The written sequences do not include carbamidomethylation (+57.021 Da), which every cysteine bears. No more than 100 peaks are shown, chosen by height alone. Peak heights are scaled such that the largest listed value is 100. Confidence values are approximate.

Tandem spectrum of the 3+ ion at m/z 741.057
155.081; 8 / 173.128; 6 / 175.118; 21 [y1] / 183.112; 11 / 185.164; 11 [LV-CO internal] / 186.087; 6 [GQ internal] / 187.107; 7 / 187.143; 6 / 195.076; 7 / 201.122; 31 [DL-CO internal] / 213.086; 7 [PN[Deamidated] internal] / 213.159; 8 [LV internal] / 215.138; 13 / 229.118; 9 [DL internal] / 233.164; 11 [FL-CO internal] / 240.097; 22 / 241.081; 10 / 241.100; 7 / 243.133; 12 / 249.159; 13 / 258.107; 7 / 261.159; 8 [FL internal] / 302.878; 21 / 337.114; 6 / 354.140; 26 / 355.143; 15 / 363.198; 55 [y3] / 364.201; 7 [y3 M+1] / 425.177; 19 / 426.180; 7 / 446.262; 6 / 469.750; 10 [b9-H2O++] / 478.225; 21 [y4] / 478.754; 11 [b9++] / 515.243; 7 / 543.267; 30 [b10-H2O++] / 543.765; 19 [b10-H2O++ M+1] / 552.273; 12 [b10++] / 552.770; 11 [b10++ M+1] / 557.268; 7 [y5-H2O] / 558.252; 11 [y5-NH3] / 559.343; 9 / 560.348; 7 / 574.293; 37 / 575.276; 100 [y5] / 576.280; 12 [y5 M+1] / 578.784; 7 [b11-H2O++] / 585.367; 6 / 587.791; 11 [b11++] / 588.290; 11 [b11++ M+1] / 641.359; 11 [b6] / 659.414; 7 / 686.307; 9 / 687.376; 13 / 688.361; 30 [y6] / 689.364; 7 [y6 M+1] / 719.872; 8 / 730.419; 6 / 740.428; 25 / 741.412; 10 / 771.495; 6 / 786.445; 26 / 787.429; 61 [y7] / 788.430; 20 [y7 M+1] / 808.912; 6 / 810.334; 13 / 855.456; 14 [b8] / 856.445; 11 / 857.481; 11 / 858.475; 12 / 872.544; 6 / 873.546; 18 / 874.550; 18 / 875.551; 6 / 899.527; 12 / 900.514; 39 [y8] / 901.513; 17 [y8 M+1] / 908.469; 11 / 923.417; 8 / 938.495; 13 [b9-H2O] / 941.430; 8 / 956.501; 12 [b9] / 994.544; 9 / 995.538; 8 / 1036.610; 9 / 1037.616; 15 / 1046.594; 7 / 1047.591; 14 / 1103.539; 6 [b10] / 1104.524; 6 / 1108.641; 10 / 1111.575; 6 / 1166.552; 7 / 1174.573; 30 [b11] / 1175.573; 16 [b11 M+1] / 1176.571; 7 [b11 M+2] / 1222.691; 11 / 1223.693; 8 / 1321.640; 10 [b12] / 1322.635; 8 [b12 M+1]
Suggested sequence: KGQVDLVDTM[Oxidation]AFLVIPN[Deamidated]STR
Posterior probability: 0.99
PTMs: oxidation on M10 and deamidation on N17
Intensity explained: 53%
Cleavages seen: 12 of 19
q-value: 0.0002
Protein match: Titin (Ttn, A2ASS6)
Position in protein: 20440-20459
Stretches of unproven order: K1-L6, V7-D8, S18-T19

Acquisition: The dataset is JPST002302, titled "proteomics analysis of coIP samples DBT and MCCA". Taxonomy: Mus musculus. Sample conditions: genotype: wild type; treatment: anti-MCCA antibody pull-down. Protease used: trypsin. Fragmentation was carried out by HCD, with Q Exactive as the instrument.